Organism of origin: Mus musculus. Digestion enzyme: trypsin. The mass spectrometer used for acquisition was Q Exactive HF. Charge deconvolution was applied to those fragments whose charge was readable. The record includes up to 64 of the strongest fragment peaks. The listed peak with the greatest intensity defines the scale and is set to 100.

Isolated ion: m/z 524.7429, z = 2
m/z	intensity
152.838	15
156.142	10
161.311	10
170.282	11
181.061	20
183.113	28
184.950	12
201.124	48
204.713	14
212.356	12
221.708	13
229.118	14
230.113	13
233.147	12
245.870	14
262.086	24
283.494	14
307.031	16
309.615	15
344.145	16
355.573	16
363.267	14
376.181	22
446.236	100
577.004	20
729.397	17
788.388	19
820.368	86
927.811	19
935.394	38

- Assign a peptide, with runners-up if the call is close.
  1. LDDTVENDK | near certain, 99%

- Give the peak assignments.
  376.181 -> y(3) +NDK | 820.368 -> y(7) | 935.394 -> y(8) +D | 229.118 -> b(2) +LD | 344.145 -> b(3) +D | 201.124 -> a(2)

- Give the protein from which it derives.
  RNA-binding region-containing protein 3 (Rnpc3, Q3UZ01), residues 121 to 129.

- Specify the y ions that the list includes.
  y3, y7 and y8.